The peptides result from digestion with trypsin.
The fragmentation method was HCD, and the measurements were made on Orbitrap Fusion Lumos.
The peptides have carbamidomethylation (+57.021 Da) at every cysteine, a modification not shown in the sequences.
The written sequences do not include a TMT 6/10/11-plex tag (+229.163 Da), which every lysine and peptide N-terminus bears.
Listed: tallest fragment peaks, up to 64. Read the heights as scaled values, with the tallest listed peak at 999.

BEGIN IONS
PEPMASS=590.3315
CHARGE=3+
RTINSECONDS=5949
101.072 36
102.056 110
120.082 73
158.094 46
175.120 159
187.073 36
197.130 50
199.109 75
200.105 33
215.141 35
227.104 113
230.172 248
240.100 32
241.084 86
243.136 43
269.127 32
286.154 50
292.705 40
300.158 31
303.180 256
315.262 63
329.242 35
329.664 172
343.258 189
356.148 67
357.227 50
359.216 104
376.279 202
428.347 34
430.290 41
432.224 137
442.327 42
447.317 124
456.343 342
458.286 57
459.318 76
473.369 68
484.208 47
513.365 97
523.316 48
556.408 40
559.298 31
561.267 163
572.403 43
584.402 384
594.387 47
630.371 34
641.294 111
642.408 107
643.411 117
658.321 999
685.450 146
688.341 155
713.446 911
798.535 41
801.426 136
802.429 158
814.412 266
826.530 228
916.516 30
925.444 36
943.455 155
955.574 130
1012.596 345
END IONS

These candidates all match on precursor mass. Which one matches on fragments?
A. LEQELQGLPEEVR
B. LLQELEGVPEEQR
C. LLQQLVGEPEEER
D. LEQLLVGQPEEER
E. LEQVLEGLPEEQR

Option B, LLQELEGVPEEQR. Per candidate, the matched b and y ions number 2 for A, 15 for B, 4 for C, 5 for D and 7 for E.

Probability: 99%
Peak labels: [(101.072, "imm Q"), (102.056, "imm E"), (158.094, "y1-NH3"), (175.120, "y1"), (187.073, "internal-EG"), (197.130, "internal-VP"), (199.109, "internal-PE-CO"), (215.141, "internal-EL-CO"), (227.104, "internal-PE"), (230.172, "whole tag"), (243.136, "internal-EL"), (286.154, "y2-NH3"), (300.158, "internal-LEG"), (303.180, "y2"), (315.262, "a1"), (329.664, "y5(2+)"), (343.258, "b1"), (356.148, "internal-PEE"), (428.347, "a2"), (432.224, "y3"), (456.343, "b2"), (484.208, "internal-PEEQ"), (556.408, "a3"), (561.267, "y4"), (584.402, "b3"), (641.294, "y5-NH3"), (658.321, "y5"), (685.450, "a4"), (713.446, "b4"), (798.535, "a5"), (814.412, "y7"), (826.530, "b5"), (925.444, "y8-H2O"), (943.455, "y8"), (955.574, "b6"), (1012.596, "b7")]